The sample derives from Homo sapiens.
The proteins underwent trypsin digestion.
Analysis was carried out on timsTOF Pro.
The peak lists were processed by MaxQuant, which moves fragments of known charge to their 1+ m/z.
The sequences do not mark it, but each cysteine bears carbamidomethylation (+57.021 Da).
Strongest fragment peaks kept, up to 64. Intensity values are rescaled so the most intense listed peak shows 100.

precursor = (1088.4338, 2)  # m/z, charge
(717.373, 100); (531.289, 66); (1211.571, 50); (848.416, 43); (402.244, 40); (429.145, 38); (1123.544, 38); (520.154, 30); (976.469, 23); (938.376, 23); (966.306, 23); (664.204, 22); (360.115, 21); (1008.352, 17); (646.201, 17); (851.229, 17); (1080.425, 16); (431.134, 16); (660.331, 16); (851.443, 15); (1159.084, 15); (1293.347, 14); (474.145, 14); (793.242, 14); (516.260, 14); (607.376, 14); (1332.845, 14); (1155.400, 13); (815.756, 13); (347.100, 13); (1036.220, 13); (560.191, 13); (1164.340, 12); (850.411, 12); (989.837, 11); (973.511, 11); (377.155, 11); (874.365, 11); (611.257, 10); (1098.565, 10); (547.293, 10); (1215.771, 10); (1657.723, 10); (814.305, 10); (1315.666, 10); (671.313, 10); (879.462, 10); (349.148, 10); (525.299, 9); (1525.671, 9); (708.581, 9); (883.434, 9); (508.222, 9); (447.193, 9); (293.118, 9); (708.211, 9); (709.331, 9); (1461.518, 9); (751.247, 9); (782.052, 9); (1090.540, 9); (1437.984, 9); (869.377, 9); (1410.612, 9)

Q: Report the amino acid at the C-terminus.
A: That is arginine (R).

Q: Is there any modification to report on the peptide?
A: Yes: acetylation on the N-terminus.

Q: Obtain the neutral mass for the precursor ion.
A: Using (m/z − 1.00728) × 2, the mass is 2174.853 Da.

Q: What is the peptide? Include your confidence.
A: [Acetyl]-MEGCMGEESFQMWELNR (prob. 99%)

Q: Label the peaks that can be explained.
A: 347.100: int EGC, 402.244: y3+, 520.154: b4+, 531.289: y4+, 708.211: b6+, 717.373: y5+, 848.416: y6+, 966.306: b8+, 976.469: y7+, 1123.544: y8+, 1525.671: y12+

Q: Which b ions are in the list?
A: b4, b6 and b8.

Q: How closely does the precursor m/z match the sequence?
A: The m/z calculates to 1088.4338, so the error is 0.0 ppm.

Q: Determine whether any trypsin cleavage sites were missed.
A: It has none.

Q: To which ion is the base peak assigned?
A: You are looking at y5+ at m/z 717.373, which corresponds to the last 5 residues (WELNR), charge 1+.